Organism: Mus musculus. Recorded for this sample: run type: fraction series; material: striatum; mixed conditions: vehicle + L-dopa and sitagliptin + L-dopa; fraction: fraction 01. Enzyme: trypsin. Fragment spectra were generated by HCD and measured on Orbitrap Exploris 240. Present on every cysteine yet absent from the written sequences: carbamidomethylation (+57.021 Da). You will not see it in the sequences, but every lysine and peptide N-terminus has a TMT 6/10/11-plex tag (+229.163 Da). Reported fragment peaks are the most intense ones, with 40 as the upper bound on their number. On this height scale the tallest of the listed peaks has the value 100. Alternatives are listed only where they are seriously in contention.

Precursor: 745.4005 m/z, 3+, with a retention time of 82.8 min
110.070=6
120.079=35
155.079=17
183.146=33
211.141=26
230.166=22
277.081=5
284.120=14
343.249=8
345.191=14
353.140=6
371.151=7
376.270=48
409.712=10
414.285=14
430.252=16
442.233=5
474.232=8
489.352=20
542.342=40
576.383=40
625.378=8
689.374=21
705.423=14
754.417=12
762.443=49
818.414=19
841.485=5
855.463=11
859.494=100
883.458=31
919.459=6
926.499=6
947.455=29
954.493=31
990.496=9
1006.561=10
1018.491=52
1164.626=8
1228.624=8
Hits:
1. LAQM[Oxidation]EEAPLFPGESIK, probability 0.99
Modified residues: oxidation on M4 | Chemical formula: C95[13C]8H166N20[15N]2O30S | Calculated mass: 2233.2070 Da | Precursor mass error: -12.2 ppm | Share of listed intensity explained: 92% | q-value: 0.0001 | Protein match: Phosphatidylinositol-3-phosphate phosphatase MTMR1 (Mtmr1, Q9Z2C4) | Location: 96-111 | Taxon: Mus musculus | Observed mass: 2233.180 Da
Fragment matches:
859.494	y6
1018.491	b7
762.443	y5
376.270	y1
542.342	b3
576.383	y3
120.079	imm(F)
183.146	internal-PL-CO
954.493	b7-CH4SO
883.458	b6-CH4SO
947.455	b6
211.141	internal-PL
230.166	cleaved tag
689.374	b4
489.352	y2
818.414	b5
155.079	internal-PG
430.252	y6(2+)
284.120	internal-PGE
705.423	y4
414.285	b2
754.417	b5-CH4SO
1006.561	y7
990.496	a7
343.249	b1
625.378	b4-CH4SO
1164.626	b9-CH4SO
1228.624	b9
371.151	internal-PGES
919.459	a6
277.081	internal-M[Oxidation]E
841.485	y6-H2O